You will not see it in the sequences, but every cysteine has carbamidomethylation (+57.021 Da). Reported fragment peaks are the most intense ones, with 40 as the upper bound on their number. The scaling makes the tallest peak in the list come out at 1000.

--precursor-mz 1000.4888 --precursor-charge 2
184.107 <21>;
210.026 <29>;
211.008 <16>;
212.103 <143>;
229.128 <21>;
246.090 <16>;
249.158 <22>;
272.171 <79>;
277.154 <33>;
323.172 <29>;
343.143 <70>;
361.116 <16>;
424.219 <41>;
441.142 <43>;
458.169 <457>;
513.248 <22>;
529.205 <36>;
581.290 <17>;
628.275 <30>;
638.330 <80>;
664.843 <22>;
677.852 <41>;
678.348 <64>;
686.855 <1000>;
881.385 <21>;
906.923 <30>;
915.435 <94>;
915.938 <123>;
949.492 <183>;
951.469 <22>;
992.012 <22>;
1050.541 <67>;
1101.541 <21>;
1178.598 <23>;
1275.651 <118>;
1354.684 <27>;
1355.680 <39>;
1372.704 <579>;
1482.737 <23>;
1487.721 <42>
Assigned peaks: none made
Ranking: unassigned

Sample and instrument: Organism: Brassica oleracea var. botrytis. Structural study of plant mitochondrial complex I from cauliflower by cryo-electron microscopy, including the carbonic anhydrase domain and an assembly intermediate bound to GLDH. Shotgun proteomics of the purified complex I fraction was used to confirm its protein composition; a single run was deposited. Mass spectrometer: Q Exactive.